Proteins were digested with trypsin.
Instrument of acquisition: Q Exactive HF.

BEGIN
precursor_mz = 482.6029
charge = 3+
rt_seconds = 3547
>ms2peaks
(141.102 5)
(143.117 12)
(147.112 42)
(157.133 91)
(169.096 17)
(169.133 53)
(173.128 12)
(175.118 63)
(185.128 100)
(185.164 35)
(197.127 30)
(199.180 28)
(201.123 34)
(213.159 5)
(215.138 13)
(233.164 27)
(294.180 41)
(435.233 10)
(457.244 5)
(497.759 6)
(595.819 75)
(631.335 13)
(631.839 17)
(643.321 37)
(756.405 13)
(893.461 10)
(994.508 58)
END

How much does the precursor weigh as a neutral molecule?
1444.787 Da, found by subtracting 1.00728 from the m/z and multiplying the difference by 3.

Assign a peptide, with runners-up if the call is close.
LAAPVTHIWYFK
ID confidence: 0.99

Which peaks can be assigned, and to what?
185.13 → b(2)
157.13 → a(2)
595.82 → y(9)^2
994.51 → y(7)
169.13 → PV-CO internal
147.11 → y(1)
294.18 → y(2)
643.32 → y(4)
201.12 → VT internal
197.13 → PV internal
169.10 → AP internal
631.84 → y(10)^2 13C
631.34 → y(10)^2
756.41 → y(5)
173.13 → VT-CO internal
435.23 → PVTH internal
893.46 → y(6)
497.76 → y(7)^2
457.24 → y(3)
141.10 → AP-CO internal

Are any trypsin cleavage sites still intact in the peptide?
Count: 0.

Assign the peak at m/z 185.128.
The ion b(2) gives the peak at m/z 185.128; it corresponds to the first 2 residues (LA), charge 1+.